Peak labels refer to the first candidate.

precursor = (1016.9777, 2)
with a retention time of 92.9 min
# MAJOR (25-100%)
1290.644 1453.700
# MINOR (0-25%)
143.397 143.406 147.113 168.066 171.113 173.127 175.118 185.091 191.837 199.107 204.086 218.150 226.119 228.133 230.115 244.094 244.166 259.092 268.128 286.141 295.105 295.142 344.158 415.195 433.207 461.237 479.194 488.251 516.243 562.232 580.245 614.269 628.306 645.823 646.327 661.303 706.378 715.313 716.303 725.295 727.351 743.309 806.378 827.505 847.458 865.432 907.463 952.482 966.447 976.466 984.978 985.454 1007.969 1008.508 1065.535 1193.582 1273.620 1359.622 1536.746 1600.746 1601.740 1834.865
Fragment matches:
171.113 a2+
175.118 y1+
185.091 int PS
199.107 b2+
226.119 int PQ
268.128 b3-H2O+
286.141 b3+
415.195 b4-H2O+
433.207 b4+
479.194 int PSFM(+15.99)
516.243 b5-CH4SO+
562.232 b5-H2O+
580.245 b5+
645.823 y12++
646.327 y12++ isotope
715.313 a6+
725.295 b6-H2O+
727.351 y13++
743.309 b6+
907.463 y8+
966.447 y17++
984.978 p-CH4SO++
1007.969 p-H2O++
1008.508 y9+
1065.535 y10+
1193.582 y11+
1273.620 y12-NH3+
1290.644 y12+
1453.700 y13+
1536.746 y14-CH4SO+
1600.746 y14+
1601.740 y14+ isotope
1834.865 y16+
Top candidate: TPSFM(+15.99)YPQGTSSSQMVLR
Reliability: 0.99
Modified residues: oxidation on M5
Elemental formula: C87H137N23O29S2
Calculated mass: 2031.9394 Da
Precursor error: +0.7 ppm
Intensity explained: 76%
Bond coverage: 11 of 17
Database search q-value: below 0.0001
From protein: Neurofascin (Nfasc, Q810U3)
Protein positions: 243-260
Organism: Mus musculus
Precursor neutral mass: 2031.941 Da
Order not fixed by the main ion series: S11-L17

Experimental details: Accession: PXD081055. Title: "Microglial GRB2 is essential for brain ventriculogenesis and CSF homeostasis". The sample comes from Mus musculus. Peptides were generated by digestion with trypsin. Acquisition details: instrument Q Exactive Plus, fragmentation HCD.